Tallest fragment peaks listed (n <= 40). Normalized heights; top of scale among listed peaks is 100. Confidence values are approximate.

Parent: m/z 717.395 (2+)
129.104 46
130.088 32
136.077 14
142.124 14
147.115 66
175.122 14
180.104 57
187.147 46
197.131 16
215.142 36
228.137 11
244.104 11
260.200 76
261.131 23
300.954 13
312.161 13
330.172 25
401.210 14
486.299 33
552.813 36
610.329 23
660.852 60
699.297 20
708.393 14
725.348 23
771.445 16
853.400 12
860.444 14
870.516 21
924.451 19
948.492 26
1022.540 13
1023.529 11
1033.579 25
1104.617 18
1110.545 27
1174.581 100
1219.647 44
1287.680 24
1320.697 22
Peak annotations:
  147.115 y(1) +K
  260.200 y(2) +L
  486.299 y(4) +PE
  771.445 y(6) +RE
  870.516 y(7) +V
  1033.579 y(8) +Y
  1104.617 y(9) +A
  552.813 y(9)++
  1219.647 y(10) +D
  610.329 y(10)++
  1320.697 y(11) +T
  660.852 y(11)++
  215.142 b(2) +IT
  330.172 b(3) +D
  401.210 b(4) +A
  948.492 b(8)
  1174.581 b(10) +PE
  1287.680 b(11) +L
  129.104 y(1)-H2O
  130.088 y(1)-NH3
  197.131 b(2)-H2O
  312.161 b(3)-H2O
  187.147 a(2)
  708.393 precursor-H2O++
  136.077 imm(Y)
Putative peptide: ITDAYVREPELK
Chance of being right: 0.99
Mods: none
Chemical formula: C64H104N16O21
Calculated monoisotopic mass: 1432.7562 Da
Intensity explained: 75%
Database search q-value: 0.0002
Source protein: 6-phosphogluconate dehydrogenase, decarboxylating (gndA, A0AAW9K7Q2)
Species: Carnobacterium maltaromaticum

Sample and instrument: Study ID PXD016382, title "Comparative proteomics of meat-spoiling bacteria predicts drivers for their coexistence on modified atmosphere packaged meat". Conditions of this sample: material: bacterial cells; medium: meat simulation medium; time: exponential growth phase. The protease here was trypsin. The instrument in this experiment was Q Exactive HF-X; ions were fragmented by HCD.